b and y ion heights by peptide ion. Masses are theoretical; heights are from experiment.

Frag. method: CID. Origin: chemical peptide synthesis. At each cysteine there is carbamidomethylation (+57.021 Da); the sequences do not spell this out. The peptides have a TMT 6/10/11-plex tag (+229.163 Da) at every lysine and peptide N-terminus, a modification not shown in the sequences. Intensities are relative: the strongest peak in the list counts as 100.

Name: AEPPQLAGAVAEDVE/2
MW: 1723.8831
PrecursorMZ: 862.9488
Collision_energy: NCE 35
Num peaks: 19
301.207 3 b1
362.156 1 y3
430.250 24 b2
491.198 4 y4
562.235 20 y5
661.304 7 y6
732.341 3 y7
752.414 7 b5
789.362 100 y8
936.535 33 b7
973.484 3 y10
993.557 4 b8
1064.594 20 b9
1163.662 48 b10
1234.699 10 b11
1295.648 20 y13
1363.742 3 b12
1424.690 2 y14
1478.769 2 b13

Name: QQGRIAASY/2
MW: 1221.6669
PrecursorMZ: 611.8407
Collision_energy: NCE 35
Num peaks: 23
182.081 5 y1
269.113 19 y2
340.150 1 y3
340.690 2 y6^2+
350.209 34 b4^2+
358.229 24 b1
406.751 9 b5^2+
411.187 2 y4
433.230 2 y8^2+
442.269 34 b6^2+
477.788 49 b7^2+
486.287 29 b2
521.304 100 b8^2+
524.271 2 y5
543.309 7 b3
680.373 3 y6
699.410 6 b4
737.394 20 y7
812.494 2 b5
865.453 44 y8
883.531 8 b6
954.568 12 b7
1041.600 5 b8

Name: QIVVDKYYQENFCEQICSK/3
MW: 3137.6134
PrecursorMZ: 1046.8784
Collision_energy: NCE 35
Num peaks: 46
358.229 15 b1
376.276 11 y1
463.308 10 y2
471.313 18 b2
570.381 21 b3
571.371 13 b6^2+
623.338 47 y3
652.903 11 b7^2+
669.450 7 b4
707.836 2 y9^2+
734.434 29 b8^2+
736.422 22 y4
772.358 2 y10^2+
784.477 58 b5
798.464 30 b9^2+
836.387 2 y11^2+
862.985 37 b10^2+
864.481 28 y5
917.919 1 y12^2+
920.006 36 b11^2+
993.524 51 y6
999.450 6 y13^2+
1073.556 11 b13^2+
1138.077 35 b14^2+
1141.734 5 b6
1153.554 29 y7
1178.079 100 y14^2+
1202.106 49 b15^2+
1235.593 19 y15^2+
1258.648 35 b16^2+
1285.127 30 y16^2+
1300.623 14 y8
1304.798 6 b7
1334.661 33 y17^2+
1338.664 5 b17^2+
1382.180 2 b18^2+
1391.203 37 y18^2+
1414.666 19 y9
1467.861 8 b8
1543.708 8 y10
1595.920 3 b9
1671.767 5 y11
1724.962 5 b10
1834.830 6 y12
1839.005 2 b11
1997.893 2 y13

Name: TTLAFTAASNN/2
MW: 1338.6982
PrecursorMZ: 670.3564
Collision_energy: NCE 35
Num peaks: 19
247.104 8 y2
331.218 3 b1
334.136 27 y3
405.173 19 y4
432.266 12 b2
476.210 21 y5
545.350 25 b3
577.258 33 y6
616.387 41 b4
724.326 17 y7
763.455 68 b5
795.363 13 y8
864.503 52 b6
908.447 4 y9
935.540 76 b7
1006.577 100 b8
1009.495 3 y10
1093.609 29 b9
1207.652 3 b10

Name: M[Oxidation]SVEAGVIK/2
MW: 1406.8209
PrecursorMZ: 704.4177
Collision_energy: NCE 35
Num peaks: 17
376.276 100 y1
377.206 46 b1
464.238 17 b2
472.803 2 y7^2+
489.360 72 y2
563.306 35 b3
588.428 15 y3
645.450 65 y4
692.349 40 b4
716.487 80 y5
763.386 26 b5
820.407 15 b6
845.529 63 y6
919.476 44 b7
944.598 22 y7
1031.630 52 y8
1032.560 72 b8

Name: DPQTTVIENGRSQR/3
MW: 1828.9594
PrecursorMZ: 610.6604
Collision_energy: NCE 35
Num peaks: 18
273.659 9 y4^2+
345.197 51 b1
359.191 29 y6^2+
390.210 6 y3
480.254 3 y8^2+
570.308 11 b3
580.313 11 y10^2+
630.836 3 y11^2+
671.356 6 b4
717.375 3 y6
720.886 14 b11^2+
743.392 100 y13^2+
764.402 6 b12^2+
772.404 11 b5
828.431 37 b13^2+
871.472 11 b6
984.556 3 b7
1113.599 9 b8

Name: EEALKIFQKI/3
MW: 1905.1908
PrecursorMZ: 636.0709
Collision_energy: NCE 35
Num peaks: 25
245.184 1 y2^2+
309.213 3 y3^2+
359.213 20 b1
382.747 1 y4^2+
439.289 2 y5^2+
488.255 47 b2
489.360 38 y2
515.321 100 b5^2+
559.292 24 b3
571.863 95 b6^2+
617.418 61 y3
645.397 17 b7^2+
672.377 17 b4
674.460 20 y7^2+
709.979 100 y8^2+
764.487 63 y4
774.500 59 y9^2+
877.571 60 y5
888.055 4 b9^2+
1029.635 4 b5
1142.719 4 b6
1234.829 1 y6
1289.787 3 b7
1417.846 2 b8
1418.950 1 y8